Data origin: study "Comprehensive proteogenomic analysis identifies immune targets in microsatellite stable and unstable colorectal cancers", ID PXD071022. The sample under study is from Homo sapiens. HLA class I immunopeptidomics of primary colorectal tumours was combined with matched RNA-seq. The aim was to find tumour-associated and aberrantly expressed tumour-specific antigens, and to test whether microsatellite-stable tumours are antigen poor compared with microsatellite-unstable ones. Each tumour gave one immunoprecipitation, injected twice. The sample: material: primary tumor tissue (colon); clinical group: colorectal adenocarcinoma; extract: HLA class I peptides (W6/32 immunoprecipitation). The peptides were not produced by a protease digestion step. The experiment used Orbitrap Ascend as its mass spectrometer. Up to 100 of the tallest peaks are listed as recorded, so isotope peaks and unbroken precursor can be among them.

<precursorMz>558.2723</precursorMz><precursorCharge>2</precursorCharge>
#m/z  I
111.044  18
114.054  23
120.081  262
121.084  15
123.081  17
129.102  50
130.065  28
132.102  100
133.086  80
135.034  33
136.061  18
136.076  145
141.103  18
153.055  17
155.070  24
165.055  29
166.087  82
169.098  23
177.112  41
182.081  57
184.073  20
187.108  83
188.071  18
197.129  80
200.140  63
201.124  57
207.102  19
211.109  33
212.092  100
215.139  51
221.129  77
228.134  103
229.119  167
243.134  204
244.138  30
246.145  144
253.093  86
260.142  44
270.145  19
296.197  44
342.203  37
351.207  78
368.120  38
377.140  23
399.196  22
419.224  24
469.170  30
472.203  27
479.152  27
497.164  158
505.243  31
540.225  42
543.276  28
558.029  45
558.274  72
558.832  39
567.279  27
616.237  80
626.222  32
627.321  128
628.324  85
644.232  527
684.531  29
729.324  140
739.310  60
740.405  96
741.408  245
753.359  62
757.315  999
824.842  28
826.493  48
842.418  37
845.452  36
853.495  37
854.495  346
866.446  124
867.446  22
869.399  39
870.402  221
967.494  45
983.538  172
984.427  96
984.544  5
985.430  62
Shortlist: {"DHDEFIINL": 0.99}
Chemical formula: C50H74N12O17
Calculated monoisotopic mass: 1114.5295 Da
Mass error: +0.5 ppm
Intensity explained: 47%
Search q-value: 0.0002
Taxon: Homo sapiens
Neutral mass: 1114.530 Da
Order taken from the database: D1-H2
Fragment annotation:
132.102	y1
246.145	y2
253.093	b2
368.120	b3
497.164	b4
644.232	b5
757.315	b6
870.402	b7
228.134	y2-H2O
229.119	y2-NH3
342.203	y3-NH3
479.152	b4-H2O
626.222	b5-H2O
739.310	b6-H2O
469.170	a4
616.237	a5
729.324	a6
558.274	p++
120.081	imm(F)
121.084	imm(F) 13C